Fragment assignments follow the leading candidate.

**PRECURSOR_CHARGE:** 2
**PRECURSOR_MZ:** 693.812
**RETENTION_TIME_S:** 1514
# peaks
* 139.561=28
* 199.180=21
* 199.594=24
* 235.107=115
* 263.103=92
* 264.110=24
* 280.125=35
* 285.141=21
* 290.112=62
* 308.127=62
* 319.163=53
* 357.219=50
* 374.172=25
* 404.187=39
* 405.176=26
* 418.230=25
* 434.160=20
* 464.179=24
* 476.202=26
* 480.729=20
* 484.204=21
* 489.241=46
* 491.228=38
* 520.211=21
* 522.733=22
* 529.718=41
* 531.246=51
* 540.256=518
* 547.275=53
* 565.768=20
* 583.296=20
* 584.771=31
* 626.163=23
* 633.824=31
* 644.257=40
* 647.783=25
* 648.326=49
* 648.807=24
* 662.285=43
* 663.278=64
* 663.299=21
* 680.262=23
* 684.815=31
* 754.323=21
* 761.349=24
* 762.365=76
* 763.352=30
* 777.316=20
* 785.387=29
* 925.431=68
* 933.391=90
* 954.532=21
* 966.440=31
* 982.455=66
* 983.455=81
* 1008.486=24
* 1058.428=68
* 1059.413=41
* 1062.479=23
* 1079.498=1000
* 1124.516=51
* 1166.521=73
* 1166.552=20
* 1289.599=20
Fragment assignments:
319.16: y3
418.23: y4
547.28: y5
648.33: y6
762.37: y7
925.43: y8
982.46: y9
1079.50: y10
540.26: y10++
1166.52: y11
308.13: b2
405.18: b3
1062.48: y10-NH3
531.25: y10-H2O++
290.11: b2-H2O
280.13: a2
684.82: prec-H2O++
662.29: int PGYNTE
983.46: y9 13C
Top hit: [Carbamidomethyl]-YSPGYNTEVGDK
Estimated probability: 85%
Could also be: anything else (15%)
PTMs: carbamidomethylation on the N-terminus
Molecular formula: C60H87N15O23
Calculated mass: 1385.6099 Da
Intensity explained: 61%
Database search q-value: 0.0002
Taxon: Homo sapiens
Observed mass: 1385.609 Da
Residues whose order the peaks leave open: G10-K12

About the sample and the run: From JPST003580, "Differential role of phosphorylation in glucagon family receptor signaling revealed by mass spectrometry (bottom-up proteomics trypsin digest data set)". Taxon: Homo sapiens. Experimental condition: strain: FreeStyle 293-F; material: cells; treatment: vehicle (DMSO); time: 10 min. The digesting enzyme was trypsin.